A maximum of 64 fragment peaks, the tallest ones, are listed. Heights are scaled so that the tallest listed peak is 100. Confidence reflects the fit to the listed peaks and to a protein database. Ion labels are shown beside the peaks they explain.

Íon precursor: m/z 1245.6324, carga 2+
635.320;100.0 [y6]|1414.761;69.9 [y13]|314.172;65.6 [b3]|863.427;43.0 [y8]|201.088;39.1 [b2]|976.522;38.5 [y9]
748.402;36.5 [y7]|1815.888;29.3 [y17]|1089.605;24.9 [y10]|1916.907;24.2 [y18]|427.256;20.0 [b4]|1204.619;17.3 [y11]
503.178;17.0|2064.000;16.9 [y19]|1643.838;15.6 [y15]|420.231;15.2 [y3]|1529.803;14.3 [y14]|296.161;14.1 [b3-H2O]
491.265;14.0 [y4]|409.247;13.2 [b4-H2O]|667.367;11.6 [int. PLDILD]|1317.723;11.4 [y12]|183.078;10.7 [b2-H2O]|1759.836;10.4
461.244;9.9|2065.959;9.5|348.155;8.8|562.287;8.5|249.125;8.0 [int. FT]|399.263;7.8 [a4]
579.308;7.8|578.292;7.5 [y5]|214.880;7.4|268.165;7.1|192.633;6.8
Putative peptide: EALLFTGDNDPLDILDIGSAC[Carbamidomethyl]LK (99%)
Modifications: carbamidomethylation on C21
Error: +5.7 ppm
Intensity explained: 88%
Bond coverage: 18 of 22
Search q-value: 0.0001
Precursor neutral mass: 2489.250 Da
Stretches of unproven order: E1-A2, G7-D8, C21-K23

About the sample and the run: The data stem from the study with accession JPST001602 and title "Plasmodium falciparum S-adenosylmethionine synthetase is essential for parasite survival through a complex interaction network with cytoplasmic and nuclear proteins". Sample conditions: organism: Plasmodium falciparum; strain: NF54; extract: streptavidin pull-down of biotinylated proteins; method: nanoLC-MS/MS Orbitrap Exploris 480 DDA positive mode. The protease used was trypsin. The peptide ions were fragmented by HCD.